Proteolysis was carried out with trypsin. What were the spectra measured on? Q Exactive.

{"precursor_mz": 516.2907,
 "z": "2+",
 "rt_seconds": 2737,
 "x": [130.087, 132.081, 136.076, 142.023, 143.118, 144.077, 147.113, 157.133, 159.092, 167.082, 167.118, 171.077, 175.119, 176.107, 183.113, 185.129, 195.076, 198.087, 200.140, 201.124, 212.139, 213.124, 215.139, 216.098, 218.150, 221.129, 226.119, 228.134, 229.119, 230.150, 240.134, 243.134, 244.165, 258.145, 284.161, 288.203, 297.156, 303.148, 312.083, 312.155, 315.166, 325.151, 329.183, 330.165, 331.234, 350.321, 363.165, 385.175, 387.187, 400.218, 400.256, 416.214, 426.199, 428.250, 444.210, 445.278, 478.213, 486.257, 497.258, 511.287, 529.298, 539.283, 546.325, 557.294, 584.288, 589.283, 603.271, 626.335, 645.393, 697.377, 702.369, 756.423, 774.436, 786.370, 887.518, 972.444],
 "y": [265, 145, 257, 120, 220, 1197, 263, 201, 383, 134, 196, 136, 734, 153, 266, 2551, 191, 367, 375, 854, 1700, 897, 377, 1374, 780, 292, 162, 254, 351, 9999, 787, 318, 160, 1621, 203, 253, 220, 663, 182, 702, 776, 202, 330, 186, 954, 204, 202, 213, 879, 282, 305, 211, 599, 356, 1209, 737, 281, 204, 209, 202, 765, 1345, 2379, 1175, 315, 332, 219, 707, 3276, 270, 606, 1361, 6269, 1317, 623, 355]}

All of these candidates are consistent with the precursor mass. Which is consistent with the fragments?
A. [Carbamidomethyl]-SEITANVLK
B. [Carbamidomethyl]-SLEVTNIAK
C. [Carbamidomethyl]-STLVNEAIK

The answer is [Carbamidomethyl]-SLEVTNIAK, option B.

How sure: 0.85
Peak labels:
y1 147.113
y2 218.150
y3 331.234
y4 445.278
y5 546.325
y6 645.393
y7 774.436
y8 887.518
b2 258.145
b3 387.187
b4 486.257
y1-NH3 130.087
y2-H2O 200.140
y2-NH3 201.124
y4-NH3 428.250
y5-NH3 529.298
y7-H2O 756.423
b2-H2O 240.134
a2 230.150
internal IA-CO 157.133
internal IA 185.129
internal TN-H2O 198.087
internal LE-CO 215.139
internal TN 216.098
internal NI 228.134
internal EV 229.119
internal LE 243.134
internal VTN-H2O 297.156
internal EVT-H2O 312.155
internal VTN 315.166
internal TNI 329.183
internal EVT 330.165
internal TNIA 400.218
internal EVTN 444.210